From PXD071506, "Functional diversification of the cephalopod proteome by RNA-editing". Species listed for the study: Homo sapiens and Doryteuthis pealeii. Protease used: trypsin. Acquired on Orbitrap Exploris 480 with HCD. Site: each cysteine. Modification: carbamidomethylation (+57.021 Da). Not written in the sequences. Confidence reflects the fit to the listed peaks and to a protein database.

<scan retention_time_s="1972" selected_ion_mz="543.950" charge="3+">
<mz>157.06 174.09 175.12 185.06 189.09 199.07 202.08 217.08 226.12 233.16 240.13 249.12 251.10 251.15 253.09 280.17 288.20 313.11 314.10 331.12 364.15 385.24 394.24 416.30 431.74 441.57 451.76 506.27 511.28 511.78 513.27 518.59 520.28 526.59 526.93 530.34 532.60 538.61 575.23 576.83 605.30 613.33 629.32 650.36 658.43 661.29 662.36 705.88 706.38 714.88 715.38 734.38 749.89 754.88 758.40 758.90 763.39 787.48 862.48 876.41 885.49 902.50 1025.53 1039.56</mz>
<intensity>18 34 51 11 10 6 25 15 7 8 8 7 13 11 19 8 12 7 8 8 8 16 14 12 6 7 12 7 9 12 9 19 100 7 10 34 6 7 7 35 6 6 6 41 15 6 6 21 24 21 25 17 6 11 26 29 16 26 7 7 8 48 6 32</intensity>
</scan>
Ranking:
1. NSEFLHDEKNKLR (99%)
Calculated mass: 1628.8271 Da | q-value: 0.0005 | Source protein: Non-muscle myosin II heavy chain (Q8SWQ7) | Position in protein: 938-950 | Measured neutral mass: 1628.828 Da | Residues whose order the peaks leave open: none
Peak assignments: 174.09 = a2, 175.12 = y1, 185.06 = b2-NH3, 189.09 = int. SE-CO, 199.07 = int. SE-H2O, 202.08 = b2, 217.08 = int. SE, 251.15 = int. LH, 253.09 = int. HD, 288.20 = y2, 313.11 = b3-H2O, 314.10 = b3-NH3, 331.12 = b3, 364.15 = int. SEF, 385.24 = y6-H2O++, 394.24 = y6++, 416.30 = y3, 451.76 = y7++, 511.28 = y8-H2O++, 511.78 = y8-H2O++ 13C, 520.28 = y8++, 530.34 = y4, 576.83 = y9++, 650.36 = y10++, 658.43 = y5, 705.88 = y11-H2O++, 706.38 = y11-H2O++ 13C, 714.88 = y11++, 715.38 = y11++ 13C, 758.40 = y12++, 758.90 = y12++ 13C, 787.48 = y6, 902.50 = y7, 1039.56 = y8